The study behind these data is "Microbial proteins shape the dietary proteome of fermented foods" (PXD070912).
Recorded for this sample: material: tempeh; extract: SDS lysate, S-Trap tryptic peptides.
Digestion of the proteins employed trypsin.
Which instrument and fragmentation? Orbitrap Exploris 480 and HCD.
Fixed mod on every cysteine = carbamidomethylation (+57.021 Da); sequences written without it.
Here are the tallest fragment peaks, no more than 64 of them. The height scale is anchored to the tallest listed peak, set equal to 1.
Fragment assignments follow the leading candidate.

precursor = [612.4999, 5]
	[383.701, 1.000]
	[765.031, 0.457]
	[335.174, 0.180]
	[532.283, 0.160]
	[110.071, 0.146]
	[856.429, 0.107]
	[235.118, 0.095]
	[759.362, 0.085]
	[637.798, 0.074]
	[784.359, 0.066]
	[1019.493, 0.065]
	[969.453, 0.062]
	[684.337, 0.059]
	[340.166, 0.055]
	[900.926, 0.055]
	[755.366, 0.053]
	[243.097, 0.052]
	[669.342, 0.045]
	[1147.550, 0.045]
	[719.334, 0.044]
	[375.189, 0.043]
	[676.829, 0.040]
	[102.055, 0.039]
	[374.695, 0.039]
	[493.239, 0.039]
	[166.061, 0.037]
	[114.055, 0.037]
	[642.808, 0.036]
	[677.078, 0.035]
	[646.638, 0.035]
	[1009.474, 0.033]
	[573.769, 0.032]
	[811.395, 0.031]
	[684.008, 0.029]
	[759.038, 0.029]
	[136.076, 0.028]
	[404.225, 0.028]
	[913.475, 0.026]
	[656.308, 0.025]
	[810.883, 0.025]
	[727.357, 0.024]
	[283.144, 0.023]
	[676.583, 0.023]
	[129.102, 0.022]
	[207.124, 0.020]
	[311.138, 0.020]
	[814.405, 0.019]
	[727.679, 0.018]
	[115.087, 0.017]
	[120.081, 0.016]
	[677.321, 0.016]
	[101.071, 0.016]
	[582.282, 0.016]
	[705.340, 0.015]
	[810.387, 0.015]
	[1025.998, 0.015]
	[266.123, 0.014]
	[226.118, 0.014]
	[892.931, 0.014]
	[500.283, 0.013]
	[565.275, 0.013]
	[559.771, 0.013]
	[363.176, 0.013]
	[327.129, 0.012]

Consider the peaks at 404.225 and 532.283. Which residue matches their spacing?
Gap: 128.058 | Match: glutamine (Q) | Residue mass: 128.059

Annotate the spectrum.
ion	m/z
y3	404.225
y4	532.283
y5	669.342
y5 2+	335.174
y6 2+	383.701
y16 3+	684.008
y18 3+	759.038
b1	114.055
b2	243.097
b4	493.239
b5	656.308
b6	784.359
b8	1009.474
b9 2+	573.769
b10 2+	637.798
b11 2+	719.334
b18 3+	765.031
y6-H2O 2+	374.695
y6-NH3 2+	375.189
int. PH-CO	207.124
int. QP	226.118
int. PH	235.118
int. QH	266.123
int. PND	327.129
int. PQH	363.176
immonium Q	101.071
immonium E	102.055
immonium H	110.071
immonium Y	136.076
y16 3+ iso1	684.337

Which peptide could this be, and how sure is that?
(ac)-AELHYQPQHQYPLRYPNDPHQQTR (prob. 0.99)

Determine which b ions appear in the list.
b1, b2, b4, b5, b6, b8, b9, b10, b11 and b18.

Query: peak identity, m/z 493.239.
m/z 493.239 is identified as b4, representing the first 4 residues (AELH), charge 1+.

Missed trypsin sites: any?
Yes, 1: after R14.

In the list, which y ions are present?
y3, y4, y5, y6, y16 and y18.